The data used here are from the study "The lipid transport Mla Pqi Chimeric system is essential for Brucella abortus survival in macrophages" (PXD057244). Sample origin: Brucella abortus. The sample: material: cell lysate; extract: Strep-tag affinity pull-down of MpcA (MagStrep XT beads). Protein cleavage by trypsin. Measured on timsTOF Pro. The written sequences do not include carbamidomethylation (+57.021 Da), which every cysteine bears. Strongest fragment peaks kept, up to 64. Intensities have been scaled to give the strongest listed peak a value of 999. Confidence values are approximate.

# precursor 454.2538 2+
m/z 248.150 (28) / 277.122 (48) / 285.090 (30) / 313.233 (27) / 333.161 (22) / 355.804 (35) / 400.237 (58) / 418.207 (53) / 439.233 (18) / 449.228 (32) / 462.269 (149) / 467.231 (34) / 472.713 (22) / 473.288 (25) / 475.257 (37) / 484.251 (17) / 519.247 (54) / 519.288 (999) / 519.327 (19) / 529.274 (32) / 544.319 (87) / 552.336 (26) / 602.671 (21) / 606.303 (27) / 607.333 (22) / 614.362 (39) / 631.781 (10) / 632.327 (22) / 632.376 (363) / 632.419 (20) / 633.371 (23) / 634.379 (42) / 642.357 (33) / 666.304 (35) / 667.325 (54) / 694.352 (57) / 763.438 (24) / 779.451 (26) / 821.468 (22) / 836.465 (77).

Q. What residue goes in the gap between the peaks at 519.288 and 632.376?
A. The difference is 113.088, which corresponds to leucine or isoleucine (L/I), residue mass 113.084.

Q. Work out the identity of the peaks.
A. 462.27 y4, 519.29 y5 +G, 632.38 y6 +I, 779.45 y7 +F, 836.47 y8 +G, 614.36 y6-H2O

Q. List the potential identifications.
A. AGFIGLSSR [confident, 99%]

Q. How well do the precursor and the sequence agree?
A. Computed m/z 454.2534, giving +0.8 ppm error.

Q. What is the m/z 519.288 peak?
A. m/z 519.288 represents y5, namely the last 5 residues (GLSSR), charge 1+.

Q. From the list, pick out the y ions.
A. y4, y5, y6, y7 and y8.

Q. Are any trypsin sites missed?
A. No missed sites.